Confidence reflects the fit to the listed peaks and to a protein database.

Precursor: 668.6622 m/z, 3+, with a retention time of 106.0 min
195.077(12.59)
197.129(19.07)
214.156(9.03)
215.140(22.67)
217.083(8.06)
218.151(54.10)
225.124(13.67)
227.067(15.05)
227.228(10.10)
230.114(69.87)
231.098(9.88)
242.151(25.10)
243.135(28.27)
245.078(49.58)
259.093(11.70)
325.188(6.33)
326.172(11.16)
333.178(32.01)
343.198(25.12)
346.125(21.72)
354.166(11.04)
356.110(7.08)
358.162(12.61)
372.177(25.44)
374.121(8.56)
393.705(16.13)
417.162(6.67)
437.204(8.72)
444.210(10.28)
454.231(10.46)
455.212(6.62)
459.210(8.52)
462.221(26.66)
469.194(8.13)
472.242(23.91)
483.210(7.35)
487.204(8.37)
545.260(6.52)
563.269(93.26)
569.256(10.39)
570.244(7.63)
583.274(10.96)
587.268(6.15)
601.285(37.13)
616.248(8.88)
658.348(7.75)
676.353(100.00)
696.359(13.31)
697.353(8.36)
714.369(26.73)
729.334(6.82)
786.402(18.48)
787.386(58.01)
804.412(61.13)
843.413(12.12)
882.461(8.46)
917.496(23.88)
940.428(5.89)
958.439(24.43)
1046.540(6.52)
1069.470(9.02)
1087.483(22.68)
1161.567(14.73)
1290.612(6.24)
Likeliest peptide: TQLEELEDELQLTEDAK (high)
Elemental formula: C84H138N20O36 | Explained intensity: 92% | Species: Danio rerio | Observed mass: 2002.965 Da
Ion assignments:
218.151 y2 +AK
333.178 y3 +D
462.221 y4 +E
563.269 y5 +T
676.353 y6 +L
804.412 y7 +Q
917.496 y8 +L
1046.540 y9 +E
1161.567 y10 +D
1290.612 y11 +E
230.114 b2 +TQ
343.198 b3 +L
472.242 b4 +E
601.285 b5 +E
714.369 b6 +L
843.413 b7 +E
958.439 b8 +D
1087.483 b9 +E
444.210 y4-H2O
545.260 y5-H2O
658.348 y6-H2O
786.402 y7-H2O
787.386 y7-NH3
393.705 y7-H2O²⁺
325.188 b3-H2O
326.172 b3-NH3
454.231 b4-H2O
455.212 b4-NH3
583.274 b5-H2O
696.359 b6-H2O
940.428 b8-H2O
1069.470 b9-H2O
197.129 internal LT-H2O
214.156 internal QL-CO
215.140 internal LT
217.083 internal ED-CO
225.124 internal LE-H2O
227.067 internal ED-H2O
231.098 internal TE
242.151 internal QL
243.135 internal LE
245.078 internal ED
259.093 internal EE
346.125 internal TED
354.166 internal LEE-H2O
356.110 internal EDE-H2O
358.162 internal LED
372.177 internal LEE
374.121 internal EDE
417.162 internal TEDA
459.210 internal LTED
487.204 internal ELED

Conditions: Origin (species): Danio rerio. Digested with trypsin. Fragmentation technique: HCD.